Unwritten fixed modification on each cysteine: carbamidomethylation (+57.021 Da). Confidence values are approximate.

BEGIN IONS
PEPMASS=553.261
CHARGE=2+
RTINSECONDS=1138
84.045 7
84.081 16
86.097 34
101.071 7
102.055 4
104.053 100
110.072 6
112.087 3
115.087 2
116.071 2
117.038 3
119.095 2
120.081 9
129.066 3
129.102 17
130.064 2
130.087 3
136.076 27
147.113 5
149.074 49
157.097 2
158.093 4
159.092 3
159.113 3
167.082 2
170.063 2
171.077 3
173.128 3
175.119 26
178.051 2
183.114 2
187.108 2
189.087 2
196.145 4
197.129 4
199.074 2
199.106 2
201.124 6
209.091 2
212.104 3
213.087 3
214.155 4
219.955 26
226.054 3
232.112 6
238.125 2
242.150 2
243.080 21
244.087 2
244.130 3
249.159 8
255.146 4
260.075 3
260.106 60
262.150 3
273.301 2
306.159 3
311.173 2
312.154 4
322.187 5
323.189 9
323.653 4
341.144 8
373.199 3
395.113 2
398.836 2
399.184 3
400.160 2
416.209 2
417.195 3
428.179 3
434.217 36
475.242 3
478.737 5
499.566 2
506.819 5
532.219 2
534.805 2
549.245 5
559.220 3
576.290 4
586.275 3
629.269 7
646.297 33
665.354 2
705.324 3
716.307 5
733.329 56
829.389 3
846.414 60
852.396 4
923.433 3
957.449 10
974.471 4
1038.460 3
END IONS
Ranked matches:
* MQISPDQMR | 99%
Calculated monoisotopic mass: 1104.5056 Da | Share of listed intensity explained: 64% | Backbone bonds with an ion: 8 of 8 | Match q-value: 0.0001 | Source protein: SCF E3 ubiquitin ligase complex F-box protein GRR1 (GRR1, P24814) | Protein's organism: Saccharomyces cerevisiae | Neutral mass: 1104.507 Da | Order not shown by the fragments: none
Peak labels: 84.05 = immonium Q-NH3; 86.10 = immonium L/I; 101.07 = immonium Q; 104.05 = immonium M; 112.09 = immonium R-NH3; 158.09 = y1-NH3+; 173.13 = int(IS-CO); 175.12 = y1+; 183.11 = int(IS-H2O); 201.12 = int(IS); 213.09 = int(PD); 214.16 = int(QI-CO); 232.11 = a2+; 242.15 = int(QI); 243.08 = b2-NH3+; 260.11 = b2+; 306.16 = y2+; 323.65 = y5++; 341.14 = int(PDQ); 416.21 = y3-H2O+; 417.20 = y3-NH3+; 428.18 = int(SPDQ); 434.22 = y3+; 478.74 = y8-H2O++; 532.22 = y4-NH3+; 549.25 = y4+; 629.27 = y5-NH3+; 646.30 = y5+; 716.31 = y6-NH3+; 733.33 = y6+; 829.39 = y7-NH3+; 846.41 = y7+; 957.45 = y8-NH3+; 974.47 = y8+

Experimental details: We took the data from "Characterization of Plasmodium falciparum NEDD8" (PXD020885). Organism: Saccharomyces cerevisiae. The sample: strain: BY4741; material: anti-HA immunoprecipitate of cell lysate; genotype: rub1 deletion expressing HA-tagged P. falciparum NEDD8; treatment: anti-HA immunoprecipitation; medium: YPD; extract: in-gel tryptic digest. Digest: trypsin. MS instrument: Q Exactive HF | fragmentation: HCD.